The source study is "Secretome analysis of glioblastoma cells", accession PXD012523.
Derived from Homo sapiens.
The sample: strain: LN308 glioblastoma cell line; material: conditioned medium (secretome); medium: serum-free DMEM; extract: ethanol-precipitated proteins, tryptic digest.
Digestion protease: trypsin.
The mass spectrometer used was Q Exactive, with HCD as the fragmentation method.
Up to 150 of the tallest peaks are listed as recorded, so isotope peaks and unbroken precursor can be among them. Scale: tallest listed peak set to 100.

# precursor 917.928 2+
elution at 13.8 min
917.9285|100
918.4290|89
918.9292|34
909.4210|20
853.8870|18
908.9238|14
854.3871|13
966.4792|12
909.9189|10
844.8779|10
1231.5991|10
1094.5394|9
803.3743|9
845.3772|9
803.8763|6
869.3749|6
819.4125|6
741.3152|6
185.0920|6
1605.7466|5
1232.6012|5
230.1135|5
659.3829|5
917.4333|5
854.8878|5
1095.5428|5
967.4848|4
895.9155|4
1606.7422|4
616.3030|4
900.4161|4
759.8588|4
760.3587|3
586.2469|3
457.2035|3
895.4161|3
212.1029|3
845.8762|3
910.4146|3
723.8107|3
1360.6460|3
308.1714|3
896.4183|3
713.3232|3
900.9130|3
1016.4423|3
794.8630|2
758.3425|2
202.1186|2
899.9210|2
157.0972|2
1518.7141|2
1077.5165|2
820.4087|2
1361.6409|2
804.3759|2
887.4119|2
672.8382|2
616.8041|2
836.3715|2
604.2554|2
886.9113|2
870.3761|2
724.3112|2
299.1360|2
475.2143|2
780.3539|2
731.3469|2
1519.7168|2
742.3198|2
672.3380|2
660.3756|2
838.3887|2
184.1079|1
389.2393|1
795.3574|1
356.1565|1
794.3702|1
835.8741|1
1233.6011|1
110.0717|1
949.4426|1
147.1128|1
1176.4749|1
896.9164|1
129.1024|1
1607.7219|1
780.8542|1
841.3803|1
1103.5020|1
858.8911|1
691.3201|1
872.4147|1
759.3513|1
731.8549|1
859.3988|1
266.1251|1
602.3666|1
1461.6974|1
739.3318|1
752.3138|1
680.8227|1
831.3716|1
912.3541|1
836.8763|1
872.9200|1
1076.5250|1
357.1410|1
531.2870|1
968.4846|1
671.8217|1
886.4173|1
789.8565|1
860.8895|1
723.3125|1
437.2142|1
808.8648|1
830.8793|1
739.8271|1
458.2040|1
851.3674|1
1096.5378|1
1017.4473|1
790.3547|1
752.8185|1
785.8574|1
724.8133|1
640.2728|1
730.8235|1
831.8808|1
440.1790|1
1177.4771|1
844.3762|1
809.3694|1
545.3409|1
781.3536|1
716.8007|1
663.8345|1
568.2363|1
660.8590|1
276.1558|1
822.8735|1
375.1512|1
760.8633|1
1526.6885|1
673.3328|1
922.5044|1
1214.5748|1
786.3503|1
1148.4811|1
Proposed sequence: [+57.0215]-ATSGTEHQFC[+57.0215]GGRLEK [70%]
Assigned peaks:
mz,ion
147.1128,y1
276.1558,y2
389.2393,y3
545.3409,y4
602.3666,y5
659.3829,y6
819.4125,y7
966.4792,y8
1094.5394,y9
1231.5991,y10
616.3030,y10(2+)
1360.6460,y11
680.8227,y11(2+)
1461.6974,y12
731.3469,y12(2+)
1518.7141,y13
759.8588,y13(2+)
1605.7466,y14
803.3743,y14(2+)
230.1135,b2
475.2143,b5
604.2554,b6
741.3152,b7
869.3749,b8
1016.4423,b9
1176.4749,b10
723.8107,b13(2+)
780.3539,b14(2+)
844.8779,b15(2+)
129.1024,y1-H2O
1076.5250,y9-H2O
1077.5165,y9-NH3
1214.5748,y10-NH3
671.8217,y11-H2O(2+)
794.3702,y14-H2O(2+)
794.8630,y14-NH3(2+)
212.1029,b2-H2O
299.1360,b3-H2O
356.1565,b4-H2O
457.2035,b5-H2O
586.2469,b6-H2O
851.3674,b8-H2O
835.8741,b15-H2O(2+)
202.1186,a2
713.3232,a7
841.3803,a8
1148.4811,a10
908.9238,precursor-H2O(2+)
909.4210,precursor-NH3(2+)
917.9285,precursor(2+)
266.1251,internal HQ
375.1512,internal SGTE
110.0717,H immonium
458.2040,b5-H2O iso1
616.8041,y10(2+) iso1
724.3112,b13(2+) iso1
724.8133,b13(2+) iso2
731.8549,y12(2+) iso1
742.3198,b7 iso1
760.3587,y13(2+) iso1
760.8633,y13(2+) iso2
780.8542,b14(2+) iso1
781.3536,b14(2+) iso2
795.3574,y14-NH3(2+) iso1
803.8763,y14(2+) iso1
804.3759,y14(2+) iso2
820.4087,y7 iso1
836.3715,b15-H2O(2+) iso1
836.8763,b15-H2O(2+) iso2
845.3772,b15(2+) iso1
845.8762,b15(2+) iso2
870.3761,b8 iso1
909.9189,precursor-NH3(2+) iso1
910.4146,precursor-NH3(2+) iso2
918.4290,precursor(2+) iso1
918.9292,precursor(2+) iso2
967.4848,y8 iso1
968.4846,y8 iso2
1017.4473,b9 iso1
1095.5428,y9 iso1
1096.5378,y9 iso2
1177.4771,b10 iso1
1232.6012,y10 iso1
1233.6011,y10 iso2
1361.6409,y11 iso1
1519.7168,y13 iso1
1606.7422,y14 iso1